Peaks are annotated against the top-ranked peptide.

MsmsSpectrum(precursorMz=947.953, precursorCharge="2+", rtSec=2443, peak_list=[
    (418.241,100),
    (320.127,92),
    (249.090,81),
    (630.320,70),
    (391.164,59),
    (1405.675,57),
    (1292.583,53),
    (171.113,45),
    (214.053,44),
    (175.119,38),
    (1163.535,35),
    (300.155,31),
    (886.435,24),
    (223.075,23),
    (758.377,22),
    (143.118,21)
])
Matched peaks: 175.119 y1; 418.241 y4; 630.320 y6; 758.377 y7; 886.435 y8; 1163.535 y10; 1292.583 y11; 1405.675 y12; 249.090 b2; 320.127 b3; 391.164 b4; 143.118 internal AV-CO; 171.113 internal AV
Top hit: TM[Oxidation]AAVLENYQQPDGSVR
Confidence in the match: near certain
Modifications: oxidation on M2
Bond coverage: 11 of 16
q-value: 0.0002
Precursor neutral mass: 1893.891 Da
Residues the ladder does not order: T1-M2, N8-Y9, P12-D13, G14-V16

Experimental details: Biological source: Synechococcus elongatus PCC 7942 = FACHB-805. Experimental condition: strain: PCC 7942; material: isolated thylakoid membranes; genotype: wild type; medium: BG11; treatment: growth light (40 µmol photons m-2 s-1); time: 14 days. Digestion was done with trypsin. Which instrument? Q Exactive.